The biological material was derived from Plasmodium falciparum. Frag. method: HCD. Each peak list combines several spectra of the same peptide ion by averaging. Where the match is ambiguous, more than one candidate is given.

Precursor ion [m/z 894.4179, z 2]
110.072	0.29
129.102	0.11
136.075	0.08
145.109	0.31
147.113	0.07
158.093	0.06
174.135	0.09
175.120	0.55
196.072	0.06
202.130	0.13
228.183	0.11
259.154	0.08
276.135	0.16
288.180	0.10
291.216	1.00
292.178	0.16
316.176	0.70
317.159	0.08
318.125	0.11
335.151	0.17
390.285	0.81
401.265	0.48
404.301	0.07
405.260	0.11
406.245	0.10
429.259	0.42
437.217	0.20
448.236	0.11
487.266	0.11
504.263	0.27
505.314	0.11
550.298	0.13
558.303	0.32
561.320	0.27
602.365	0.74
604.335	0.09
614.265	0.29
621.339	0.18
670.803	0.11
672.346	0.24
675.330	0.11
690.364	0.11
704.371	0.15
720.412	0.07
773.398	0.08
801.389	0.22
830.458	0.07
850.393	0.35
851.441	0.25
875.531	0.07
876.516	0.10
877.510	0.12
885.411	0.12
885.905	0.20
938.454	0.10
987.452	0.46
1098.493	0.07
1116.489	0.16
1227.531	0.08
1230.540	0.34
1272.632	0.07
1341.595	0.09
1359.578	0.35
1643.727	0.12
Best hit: [+144.1021]-GNIENEHC[+57.0215]ELIC[+57.0215]R (almost certain)
Modified residues: an iTRAQ 4-plex tag on the N-terminus, carbamidomethylation on C8 and carbamidomethylation on C12
Formula: C69[13C]3H118N23[15N]O25S2
Explained intensity: 54%
Matched peaks: 110.072 is immonium H; 145.109 is whole tag; 158.093 is y1-NH3; 174.135 is a1; 175.120 is y1; 202.130 is b1; 288.180 is a2; 316.176 is b2; 318.125 is y2-NH3; 335.151 is y2; 401.265 is a3; 429.259 is b3; 448.236 is y3; 558.303 is b4; 561.320 is y4; 614.265 is b9 2+; 670.803 is b10 2+; 672.346 is b5; 690.364 is y5; 773.398 is a6; 801.389 is b6; 850.393 is y6; 885.411 is prec-H2O 2+; 885.905 is prec-NH3 2+; 938.454 is b7; 987.452 is y7; 1116.489 is y8; 1227.531 is b9; 1230.540 is y9; 1359.578 is y10